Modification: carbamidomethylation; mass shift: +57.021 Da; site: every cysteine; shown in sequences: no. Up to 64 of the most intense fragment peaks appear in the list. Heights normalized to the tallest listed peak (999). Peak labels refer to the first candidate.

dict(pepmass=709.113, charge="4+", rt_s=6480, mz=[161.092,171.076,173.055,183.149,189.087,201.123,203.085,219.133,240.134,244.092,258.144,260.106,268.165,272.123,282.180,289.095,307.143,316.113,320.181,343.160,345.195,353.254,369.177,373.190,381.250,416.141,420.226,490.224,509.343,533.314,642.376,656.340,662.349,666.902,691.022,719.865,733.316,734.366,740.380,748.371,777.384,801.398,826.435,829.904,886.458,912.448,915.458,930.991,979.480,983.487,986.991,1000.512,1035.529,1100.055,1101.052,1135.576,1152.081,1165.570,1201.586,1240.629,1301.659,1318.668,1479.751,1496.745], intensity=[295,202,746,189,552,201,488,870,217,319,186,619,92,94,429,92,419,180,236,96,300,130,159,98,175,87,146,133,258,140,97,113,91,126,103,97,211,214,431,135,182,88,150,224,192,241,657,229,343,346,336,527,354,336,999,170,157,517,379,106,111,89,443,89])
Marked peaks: 219.133 y(2); 320.181 y(3); 748.371 y(7); 691.022 y(18)+++; 203.085 b(2); 260.106 b(3); 373.190 b(4); 1318.668 b(12); 826.435 b(15)++; 986.991 b(18)++; 1101.052 b(20)++; 734.366 b(20)+++; 1165.570 b(21)++; 777.384 b(21)+++; 201.123 y(2)-H2O; 345.195 a(4); 240.134 internal VGT-H2O; 258.144 internal VGT; 316.113 internal DEA
Plausible peptides:
1) MAGLGLYGHYVRPHVGTYLDEAITSI (good)
Modifications: none; Formula: C129H197N33O37S; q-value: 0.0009; Measured neutral mass: 2832.423 Da; Cleavage: one end was not made by the enzyme; Residues whose order the peaks leave open: M1-A2, G5-G8, H9-R12, P13-V15, G16-Y18, A22-I23, S25-I26

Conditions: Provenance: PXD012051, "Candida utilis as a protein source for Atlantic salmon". The sample derives from Salmo salar. Experimental condition: material: blood plasma. Digestion protease: trypsin. The spectra were recorded on Q Exactive.